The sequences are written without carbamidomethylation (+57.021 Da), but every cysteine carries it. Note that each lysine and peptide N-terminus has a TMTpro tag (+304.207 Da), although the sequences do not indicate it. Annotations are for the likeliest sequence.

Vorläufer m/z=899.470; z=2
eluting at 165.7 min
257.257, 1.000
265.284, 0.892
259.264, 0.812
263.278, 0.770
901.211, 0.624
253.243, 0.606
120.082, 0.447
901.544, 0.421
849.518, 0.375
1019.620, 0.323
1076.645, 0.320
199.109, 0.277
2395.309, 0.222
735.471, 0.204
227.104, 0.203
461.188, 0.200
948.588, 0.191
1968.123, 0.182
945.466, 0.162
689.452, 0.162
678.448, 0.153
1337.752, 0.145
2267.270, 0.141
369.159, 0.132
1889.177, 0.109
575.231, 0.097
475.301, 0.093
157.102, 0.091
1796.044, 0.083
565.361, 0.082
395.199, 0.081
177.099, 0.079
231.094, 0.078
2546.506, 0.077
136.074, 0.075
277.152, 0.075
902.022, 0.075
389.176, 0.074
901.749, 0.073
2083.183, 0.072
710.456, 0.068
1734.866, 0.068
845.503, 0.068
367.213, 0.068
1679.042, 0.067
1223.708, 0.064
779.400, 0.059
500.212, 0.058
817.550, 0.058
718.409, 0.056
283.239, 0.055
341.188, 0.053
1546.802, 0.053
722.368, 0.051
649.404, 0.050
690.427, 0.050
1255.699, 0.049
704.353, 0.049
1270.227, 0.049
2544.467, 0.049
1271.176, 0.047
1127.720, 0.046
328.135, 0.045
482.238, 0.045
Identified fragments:
461.188	y4
575.231	y5 +N
565.361	b2 +FL
678.448	b3 +L
735.471	b4 +G
849.518	b5 +N
948.588	b6 +V
1019.620	b7 +A
1076.645	b8 +G
1223.708	b9 +F
1337.752	b10 +N
120.082	imm(F)
Interpretation: FLLGNVAGFNPETD
Estimated confidence: 99%
Alternatives: none
Molecular formula: C76[13C]7H125N17[15N]2O25; Cleavages seen: 9 of 13; Measured neutral mass: 1796.925 Da; Termini: one end was not made by the enzyme; Order not fixed by the main ion series: F1-L2, P11-D14

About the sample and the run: The sample comes from Cricetulus griseus. Sample details: run type: fraction series; strain: CHO-K1 GS; material: cells; extract: tryptic peptides, high pH reversed-phase fraction; fraction: fraction 3. enzyme=trypsin. Recorded on timsTOF Pro.